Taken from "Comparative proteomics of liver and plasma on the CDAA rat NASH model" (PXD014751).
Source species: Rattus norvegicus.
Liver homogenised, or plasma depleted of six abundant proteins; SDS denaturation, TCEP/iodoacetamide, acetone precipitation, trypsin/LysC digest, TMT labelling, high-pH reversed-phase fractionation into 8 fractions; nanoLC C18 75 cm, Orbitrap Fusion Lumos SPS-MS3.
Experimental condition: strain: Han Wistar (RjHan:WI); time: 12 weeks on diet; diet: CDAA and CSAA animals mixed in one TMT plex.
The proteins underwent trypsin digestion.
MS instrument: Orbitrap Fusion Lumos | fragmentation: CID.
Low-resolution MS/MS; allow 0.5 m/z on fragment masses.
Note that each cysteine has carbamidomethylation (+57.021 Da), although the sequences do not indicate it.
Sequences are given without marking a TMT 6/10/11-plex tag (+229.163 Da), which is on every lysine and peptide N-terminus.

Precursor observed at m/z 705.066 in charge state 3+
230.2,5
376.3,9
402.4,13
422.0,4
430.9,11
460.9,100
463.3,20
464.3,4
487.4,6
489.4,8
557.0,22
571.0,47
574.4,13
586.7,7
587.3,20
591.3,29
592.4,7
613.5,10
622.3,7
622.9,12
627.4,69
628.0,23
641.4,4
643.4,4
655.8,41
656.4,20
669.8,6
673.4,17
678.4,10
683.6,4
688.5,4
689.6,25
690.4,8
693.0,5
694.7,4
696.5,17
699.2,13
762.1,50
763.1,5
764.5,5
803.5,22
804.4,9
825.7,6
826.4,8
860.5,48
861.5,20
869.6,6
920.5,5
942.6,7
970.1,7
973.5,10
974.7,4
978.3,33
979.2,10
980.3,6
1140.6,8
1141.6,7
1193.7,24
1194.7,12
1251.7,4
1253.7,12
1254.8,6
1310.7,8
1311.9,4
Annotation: y1 (376.3), y5++ (402.4), y6++ (430.9), b4++ (460.9), y2 (463.3), y2 isotope (464.3), y7++ (487.4), b5++ (489.4), b6++ (571.0), y3-NH3 (574.4), b1 (587.3), y3 (591.3), y3 isotope (592.4), b7++ (627.4), b2-NH3 (641.4), b8++ (655.8), y4-H2O (688.5), p-H2O+++ (699.2), b10++ (762.1), y5 (803.5), y5 isotope (804.4), y6 (860.5), y6 isotope (861.5), b12++ (869.6), b4 (920.5), y7 (973.5), y7 isotope (974.7), b6 (1140.6), b6 isotope (1141.6), y9 (1193.7), y9 isotope (1194.7), b7 (1253.7), b7 isotope (1254.8), b8 (1310.7), b8 isotope (1311.9)
Proposed peptides:
  KAFN(deam)GYLGPDQSK - very strong, 98%
Chemical formula: C88[13C]12H156N19[15N]3O27
Matched intensity: 69%
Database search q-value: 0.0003
Neutral mass: 2112.176 Da
Order not shown by the fragments: A2-N4, P9-D10